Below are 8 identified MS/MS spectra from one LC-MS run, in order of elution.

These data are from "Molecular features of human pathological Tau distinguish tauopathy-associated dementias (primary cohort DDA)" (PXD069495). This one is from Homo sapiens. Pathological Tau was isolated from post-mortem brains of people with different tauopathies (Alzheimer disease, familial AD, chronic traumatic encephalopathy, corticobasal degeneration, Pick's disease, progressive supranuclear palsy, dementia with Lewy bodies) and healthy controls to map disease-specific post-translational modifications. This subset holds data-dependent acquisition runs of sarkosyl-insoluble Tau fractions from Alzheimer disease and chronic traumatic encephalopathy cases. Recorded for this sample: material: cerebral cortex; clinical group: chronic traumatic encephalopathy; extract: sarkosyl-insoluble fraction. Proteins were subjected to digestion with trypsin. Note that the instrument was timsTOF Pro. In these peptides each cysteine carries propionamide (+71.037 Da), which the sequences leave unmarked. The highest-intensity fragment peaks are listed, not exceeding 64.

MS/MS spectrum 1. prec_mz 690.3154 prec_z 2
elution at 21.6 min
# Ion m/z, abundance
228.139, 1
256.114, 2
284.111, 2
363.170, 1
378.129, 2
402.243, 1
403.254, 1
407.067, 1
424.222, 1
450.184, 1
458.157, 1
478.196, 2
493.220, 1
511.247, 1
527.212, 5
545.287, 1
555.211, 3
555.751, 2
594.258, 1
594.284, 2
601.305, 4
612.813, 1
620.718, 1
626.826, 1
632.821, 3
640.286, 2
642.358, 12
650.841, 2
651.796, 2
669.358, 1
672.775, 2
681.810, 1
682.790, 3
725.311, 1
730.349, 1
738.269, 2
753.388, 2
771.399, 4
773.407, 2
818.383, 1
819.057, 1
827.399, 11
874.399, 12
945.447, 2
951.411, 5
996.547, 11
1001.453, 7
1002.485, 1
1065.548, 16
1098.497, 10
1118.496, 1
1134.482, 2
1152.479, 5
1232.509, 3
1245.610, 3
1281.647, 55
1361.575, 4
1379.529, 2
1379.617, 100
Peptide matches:
  NLSNPEMTSGSDK	90%
Modified residues: none
Elemental formula: C54H90N16O24S
Monoisotopic mass: 1378.6035 Da
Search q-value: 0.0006
Ions assigned: 228.139 is b2, 493.220 is y5, 594.284 is y6, 725.311 is y7, 951.411 is y9, 1118.496 is b11, 1134.482 is y11-H2O, 1152.479 is y11, 1379.617 is precursor

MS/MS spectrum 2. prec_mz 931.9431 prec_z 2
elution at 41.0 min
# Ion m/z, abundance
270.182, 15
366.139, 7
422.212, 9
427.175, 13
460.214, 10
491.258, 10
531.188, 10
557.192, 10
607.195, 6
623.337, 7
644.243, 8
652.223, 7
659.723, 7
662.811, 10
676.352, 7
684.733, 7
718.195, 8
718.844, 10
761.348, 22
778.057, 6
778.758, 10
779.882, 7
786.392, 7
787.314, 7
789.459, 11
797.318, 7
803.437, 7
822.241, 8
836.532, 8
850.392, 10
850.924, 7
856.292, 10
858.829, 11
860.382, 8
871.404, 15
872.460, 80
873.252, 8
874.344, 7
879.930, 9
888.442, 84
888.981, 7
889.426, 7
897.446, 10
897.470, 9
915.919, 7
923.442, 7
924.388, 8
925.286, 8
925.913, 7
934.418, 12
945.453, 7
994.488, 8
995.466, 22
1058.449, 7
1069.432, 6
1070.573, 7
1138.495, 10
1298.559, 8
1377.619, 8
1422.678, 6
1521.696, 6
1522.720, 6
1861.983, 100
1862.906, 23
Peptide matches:
  NLNPNDSIVVNSCQM(ox)K	90%
Modified residues: oxidation on M15
Elemental formula: C75H127N23O28S2
Monoisotopic mass: 1861.8662 Da
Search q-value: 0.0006
Ions assigned: 422.212 is y3, 761.348 is y13^2, 797.318 is y6, 850.392 is b8-H2O, 923.442 is precursor-NH3^2, 995.466 is y8, 1521.696 is y13

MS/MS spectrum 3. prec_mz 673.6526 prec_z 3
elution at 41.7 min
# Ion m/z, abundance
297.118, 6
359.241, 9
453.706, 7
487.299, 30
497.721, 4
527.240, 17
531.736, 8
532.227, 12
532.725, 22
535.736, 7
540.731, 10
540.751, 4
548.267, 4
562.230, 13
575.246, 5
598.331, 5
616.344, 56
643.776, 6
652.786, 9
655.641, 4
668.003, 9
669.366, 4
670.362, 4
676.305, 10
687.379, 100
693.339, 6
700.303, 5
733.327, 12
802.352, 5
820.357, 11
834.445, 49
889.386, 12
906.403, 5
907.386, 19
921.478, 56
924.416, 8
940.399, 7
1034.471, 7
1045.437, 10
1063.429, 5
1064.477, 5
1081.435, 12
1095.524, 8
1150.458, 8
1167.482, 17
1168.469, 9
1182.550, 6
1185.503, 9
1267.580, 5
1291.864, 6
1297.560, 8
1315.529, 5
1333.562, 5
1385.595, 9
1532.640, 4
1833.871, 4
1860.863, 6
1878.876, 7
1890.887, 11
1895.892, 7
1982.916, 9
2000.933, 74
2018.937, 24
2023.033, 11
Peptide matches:
  QGQEHIGSSCSFAEQALR	99%
Modified residues: only the fixed ones
Elemental formula: C83H131N27O30S
Monoisotopic mass: 2017.9276 Da
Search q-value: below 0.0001
Ions assigned: 297.118 is b3-NH3, 359.241 is y3, 453.706 is b9-H2O^2, 487.299 is y4, 540.731 is b10-H2O^2, 548.267 is y9^2, 562.230 is b5-H2O, 598.331 is y5-H2O, 616.344 is y5, 669.366 is y6-H2O, 670.362 is y6-NH3, 676.305 is b6-NH3, 687.379 is y6, 693.339 is b6, 733.327 is b7-NH3, 820.357 is b8-NH3, 834.445 is y7, 906.403 is b9-H2O, 907.386 is b9-NH3, 921.478 is y8, 924.416 is b9, 1081.435 is b10-NH3, 1095.524 is y9, 1167.482 is b11-H2O, 1168.469 is b11-NH3, 1182.550 is y10, 1185.503 is b11, 1315.529 is b12-NH3, 1385.595 is b13-H2O, 1532.640 is b14, 1833.871 is y16, 1890.887 is y17, 2018.937 is precursor

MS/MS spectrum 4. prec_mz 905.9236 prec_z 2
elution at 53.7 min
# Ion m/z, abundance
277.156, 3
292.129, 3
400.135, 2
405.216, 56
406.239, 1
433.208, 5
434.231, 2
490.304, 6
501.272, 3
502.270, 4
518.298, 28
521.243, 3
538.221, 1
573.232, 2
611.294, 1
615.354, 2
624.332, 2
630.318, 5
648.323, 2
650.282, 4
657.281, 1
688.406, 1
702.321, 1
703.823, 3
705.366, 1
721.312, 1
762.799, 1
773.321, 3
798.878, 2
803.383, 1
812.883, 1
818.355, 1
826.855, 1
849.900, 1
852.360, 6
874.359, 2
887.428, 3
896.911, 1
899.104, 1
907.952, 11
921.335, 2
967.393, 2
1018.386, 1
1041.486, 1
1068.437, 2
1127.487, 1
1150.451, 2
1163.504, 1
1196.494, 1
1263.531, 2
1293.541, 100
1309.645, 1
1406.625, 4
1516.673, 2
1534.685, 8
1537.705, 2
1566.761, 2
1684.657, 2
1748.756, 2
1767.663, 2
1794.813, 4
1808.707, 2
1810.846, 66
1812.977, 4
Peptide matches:
  LYQIPQTDMAECAEK	99%
Modified residues: only the fixed ones
Elemental formula: C77H123N19O27S2
Monoisotopic mass: 1809.8277 Da
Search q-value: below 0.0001
Ions assigned: 277.156 is b2, 292.129 is int YQ, 405.216 is b3, 490.304 is a4, 501.272 is b4-NH3, 502.270 is int YQIP, 518.298 is b4, 521.243 is y4, 573.232 is int PQTDM, 615.354 is b5, 650.282 is y5, 703.823 is y12^2, 721.312 is y6, 852.360 is y7, 896.911 is precursor-H2O^2, 967.393 is y8, 1068.437 is y9, 1196.494 is y10, 1293.541 is y11, 1406.625 is y12, 1516.673 is y13-H2O, 1534.685 is y13, 1810.846 is precursor

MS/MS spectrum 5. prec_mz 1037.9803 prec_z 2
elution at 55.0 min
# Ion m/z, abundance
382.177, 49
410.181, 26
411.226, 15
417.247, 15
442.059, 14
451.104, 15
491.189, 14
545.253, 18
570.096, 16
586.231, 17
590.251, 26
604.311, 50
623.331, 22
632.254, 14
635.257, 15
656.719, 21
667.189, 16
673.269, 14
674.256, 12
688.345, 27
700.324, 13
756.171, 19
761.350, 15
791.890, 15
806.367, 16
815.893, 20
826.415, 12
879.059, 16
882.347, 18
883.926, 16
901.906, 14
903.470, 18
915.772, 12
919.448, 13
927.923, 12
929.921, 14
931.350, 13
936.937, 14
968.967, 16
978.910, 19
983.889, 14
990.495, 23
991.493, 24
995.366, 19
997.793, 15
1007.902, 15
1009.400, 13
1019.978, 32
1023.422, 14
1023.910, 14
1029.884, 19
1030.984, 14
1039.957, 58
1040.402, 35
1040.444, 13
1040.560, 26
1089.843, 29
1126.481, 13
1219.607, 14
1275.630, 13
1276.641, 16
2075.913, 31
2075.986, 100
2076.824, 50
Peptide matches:
  (pyro)-QQAAM(ox)GSQGNLSAEVEQATR	90%
Modified residues: cyclisation to pyroglutamate on the N-terminus and oxidation on M5
Elemental formula: C82H135N27O34S
Monoisotopic mass: 2073.9385 Da
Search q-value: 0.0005
Ions assigned: 382.177 is b4, 586.231 is b6, 604.311 is y5, 673.269 is b7, 903.470 is y8, 990.495 is y9, 991.493 is y9 13C

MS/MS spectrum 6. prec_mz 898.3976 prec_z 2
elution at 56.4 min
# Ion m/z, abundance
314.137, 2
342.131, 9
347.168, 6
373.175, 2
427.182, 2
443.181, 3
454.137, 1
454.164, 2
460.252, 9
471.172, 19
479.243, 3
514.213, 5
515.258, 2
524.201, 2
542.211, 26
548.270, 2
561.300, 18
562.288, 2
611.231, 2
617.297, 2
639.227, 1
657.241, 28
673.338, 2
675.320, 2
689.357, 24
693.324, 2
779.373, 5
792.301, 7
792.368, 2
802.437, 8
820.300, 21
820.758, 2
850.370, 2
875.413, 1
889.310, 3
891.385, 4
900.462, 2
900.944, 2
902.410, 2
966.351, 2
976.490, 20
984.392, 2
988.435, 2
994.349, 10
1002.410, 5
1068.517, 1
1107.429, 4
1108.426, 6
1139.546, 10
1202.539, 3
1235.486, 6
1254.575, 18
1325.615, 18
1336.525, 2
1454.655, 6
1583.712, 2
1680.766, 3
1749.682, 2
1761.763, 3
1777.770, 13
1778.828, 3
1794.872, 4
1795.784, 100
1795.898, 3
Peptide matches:
  DPEEADYCIQTLDGR	99%
Modified residues: only the fixed ones
Elemental formula: C74H114N20O30S
Monoisotopic mass: 1794.7730 Da
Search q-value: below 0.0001
Ions assigned: 314.137 is a3, 342.131 is b3, 347.168 is y3, 427.182 is int PEEA, 443.181 is a4, 460.252 is y4, 471.172 is b4, 514.213 is a5, 524.201 is b5-H2O, 542.211 is b5, 561.300 is y5, 639.227 is b6-H2O, 657.241 is b6, 689.357 is y6, 792.301 is a7, 792.368 is y13^2, 802.437 is y7, 820.300 is b7, 966.351 is a8, 976.490 is y8, 994.349 is b8, 1107.429 is b9, 1108.426 is b9 13C, 1139.546 is y9, 1235.486 is b10, 1254.575 is y10, 1325.615 is y11, 1336.525 is b11, 1454.655 is y12, 1583.712 is y13, 1680.766 is y14, 1795.784 is precursor

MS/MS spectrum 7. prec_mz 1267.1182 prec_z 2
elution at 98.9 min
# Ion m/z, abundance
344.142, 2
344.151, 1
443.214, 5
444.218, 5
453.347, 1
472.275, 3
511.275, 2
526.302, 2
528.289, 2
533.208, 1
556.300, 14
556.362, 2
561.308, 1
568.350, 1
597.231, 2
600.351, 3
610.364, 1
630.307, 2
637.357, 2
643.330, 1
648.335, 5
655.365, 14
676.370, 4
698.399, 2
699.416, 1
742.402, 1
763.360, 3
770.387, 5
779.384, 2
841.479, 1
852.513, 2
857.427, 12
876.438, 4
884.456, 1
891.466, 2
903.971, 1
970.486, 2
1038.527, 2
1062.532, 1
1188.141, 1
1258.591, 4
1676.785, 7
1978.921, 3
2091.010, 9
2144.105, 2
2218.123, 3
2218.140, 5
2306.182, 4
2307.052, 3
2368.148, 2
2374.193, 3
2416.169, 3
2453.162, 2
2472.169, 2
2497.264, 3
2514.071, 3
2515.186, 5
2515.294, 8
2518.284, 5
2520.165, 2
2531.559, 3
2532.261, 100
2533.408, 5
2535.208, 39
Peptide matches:
  DDLVLVDSPGTDVTTELDSWIDK	90%
Modified residues: none
Elemental formula: C110H173N25O43
Monoisotopic mass: 2532.2119 Da
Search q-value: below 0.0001
Ions assigned: 344.142 is b3, 443.214 is b4, 556.300 is b5, 561.308 is y4, 637.357 is b6-H2O, 648.335 is y5, 655.365 is b6, 742.402 is a7, 763.360 is y6, 770.387 is b7, 857.427 is b8, 876.438 is y7, 1258.591 is precursor-NH3^2, 1676.785 is y15, 2091.010 is y19
Probably co-isolated: NLSPVVSNELLEQAFSQFGPVEK [z=2] - 472.275 is y4, 676.370 is y6, 1038.527 is y9, 2218.140 is y20

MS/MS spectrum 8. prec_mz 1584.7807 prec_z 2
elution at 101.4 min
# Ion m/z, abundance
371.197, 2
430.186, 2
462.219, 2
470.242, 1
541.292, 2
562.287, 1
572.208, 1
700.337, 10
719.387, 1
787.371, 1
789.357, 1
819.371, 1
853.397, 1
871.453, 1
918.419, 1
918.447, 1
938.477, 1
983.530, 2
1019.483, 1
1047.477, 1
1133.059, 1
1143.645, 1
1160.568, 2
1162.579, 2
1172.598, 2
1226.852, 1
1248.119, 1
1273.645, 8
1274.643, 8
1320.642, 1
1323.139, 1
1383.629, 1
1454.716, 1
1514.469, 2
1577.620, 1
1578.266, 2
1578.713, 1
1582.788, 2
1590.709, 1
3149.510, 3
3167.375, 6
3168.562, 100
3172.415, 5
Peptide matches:
  EEFVQWVELLPDTQTPSWLGLPNNAER	90%
Modified residues: none
Elemental formula: C144H214N36O45
Monoisotopic mass: 3167.5564 Da
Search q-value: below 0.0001
Ions assigned: 700.337 is y6, 819.371 is b6, 918.447 is b7, 983.530 is y9, 1019.483 is a8, 1047.477 is b8, 1160.568 is b9, 1273.645 is b10, 1274.643 is b10 13C, 1454.716 is y13, 1582.788 is y14, 3168.562 is precursor